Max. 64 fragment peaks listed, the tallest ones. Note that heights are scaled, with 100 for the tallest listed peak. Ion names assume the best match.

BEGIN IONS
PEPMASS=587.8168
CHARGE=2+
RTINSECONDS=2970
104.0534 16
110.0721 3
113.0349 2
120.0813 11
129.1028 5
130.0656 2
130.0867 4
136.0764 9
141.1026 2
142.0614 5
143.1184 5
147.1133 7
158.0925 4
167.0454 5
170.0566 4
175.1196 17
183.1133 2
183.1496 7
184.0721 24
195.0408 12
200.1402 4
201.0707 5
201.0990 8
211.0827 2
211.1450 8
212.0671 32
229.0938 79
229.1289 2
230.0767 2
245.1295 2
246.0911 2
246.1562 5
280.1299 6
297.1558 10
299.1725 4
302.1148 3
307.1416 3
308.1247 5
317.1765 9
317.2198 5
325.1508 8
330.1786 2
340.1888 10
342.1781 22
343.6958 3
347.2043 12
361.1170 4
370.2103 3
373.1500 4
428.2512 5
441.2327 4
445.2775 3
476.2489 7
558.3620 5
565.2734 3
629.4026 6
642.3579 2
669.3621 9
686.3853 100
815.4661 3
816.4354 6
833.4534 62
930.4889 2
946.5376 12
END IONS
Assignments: y1 +R = 175.12, y2 +A = 246.16, y3 +T = 347.20, y4 +E = 476.25, y6 +PL = 686.39, y6^2 = 343.70, y7 +F = 833.45, y8 +I = 946.54, b2 +NN = 229.09, b3 +I = 342.18, y1-NH3 = 158.09, y2-NH3 = 229.13, y3-NH3 = 330.18, y6-NH3 = 669.36, b2-H2O = 211.08, b2-NH3 = 212.07, b3-NH3 = 325.15, a2 = 201.10, int(PL-CO) = 183.15, int(PL) = 211.15, int(FP) = 245.13, int(PLE) = 340.19, int(PLET) = 441.23, imm. F = 120.08
Leading candidate: NNIFPLETAR 99%
Modified residues: none | Elemental formula: C52H83N15O16 | Monoisotopic mass: 1173.6142 Da | Error: +4.1 ppm | Intensity explained: 67% | Backbone bonds with an ion: 7 of 9 | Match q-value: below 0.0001 | Precursor neutral mass: 1173.619 Da | Residues whose order the peaks leave open: P5-L6
Looks chimeric with: MNDWAIQGIK, charge 2, m/z 588.30; its peaks: y1 = 147.11, b2 = 246.09, y3 = 317.22, b3 = 361.12, y4 = 445.28, y5 = 558.36, y6 = 629.40

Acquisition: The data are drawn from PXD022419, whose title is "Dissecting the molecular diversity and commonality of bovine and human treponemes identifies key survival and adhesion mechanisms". Recorded for this sample: material: cell pellet. The protein sample was treated with trypsin for digestion. Run on Q Exactive.